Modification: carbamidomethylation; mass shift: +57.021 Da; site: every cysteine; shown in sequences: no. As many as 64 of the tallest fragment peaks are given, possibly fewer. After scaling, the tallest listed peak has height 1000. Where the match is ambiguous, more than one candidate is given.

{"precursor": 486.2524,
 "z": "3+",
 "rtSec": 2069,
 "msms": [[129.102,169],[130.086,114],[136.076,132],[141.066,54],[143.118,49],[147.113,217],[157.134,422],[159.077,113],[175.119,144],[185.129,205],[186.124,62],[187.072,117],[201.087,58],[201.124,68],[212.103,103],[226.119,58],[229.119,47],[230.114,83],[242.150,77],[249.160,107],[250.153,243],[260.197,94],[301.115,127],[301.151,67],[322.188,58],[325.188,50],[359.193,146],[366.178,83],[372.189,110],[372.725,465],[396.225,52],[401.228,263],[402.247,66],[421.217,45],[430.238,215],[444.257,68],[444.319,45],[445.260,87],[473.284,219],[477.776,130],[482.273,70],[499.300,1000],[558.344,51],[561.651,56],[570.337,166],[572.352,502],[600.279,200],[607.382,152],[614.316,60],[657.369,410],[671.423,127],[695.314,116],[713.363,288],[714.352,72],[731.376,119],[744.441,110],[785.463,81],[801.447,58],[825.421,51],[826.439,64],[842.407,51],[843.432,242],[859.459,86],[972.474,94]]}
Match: AIASAAEGESAPQVR
Match confidence: high, 99%
Not ruled out: n/a
Chemical formula: C60H101N19O23; Mass error: +2.5 ppm; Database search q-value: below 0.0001; Precursor neutral mass: 1455.735 Da
Ions assigned:
mz,ion
157.134,a2
175.119,y1
185.129,b2
212.103,internal-ASA-H2O
230.114,internal-ASA
250.153,y4++
301.151,internal-ASAA
325.188,b4-H2O
396.225,b5-H2O
402.247,y3
482.273,y4-NH3
499.300,y4
570.337,y5
614.316,b7
657.369,y6
825.421,y8-H2O
843.432,y8
972.474,y9

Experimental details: The biological material was derived from Cricetulus griseus. Sample details: strain: CHO-K1GS (non-antibody producing); material: cell pellet; medium: CD FortiCHO with 4 mM L-glutamine; treatment: cycloheximide before harvest; dose: 100 µg/ml for 5 min; time: 96 h (exponential phase). Digestion enzyme: trypsin. Data were collected with HCD fragmentation on Orbitrap Eclipse.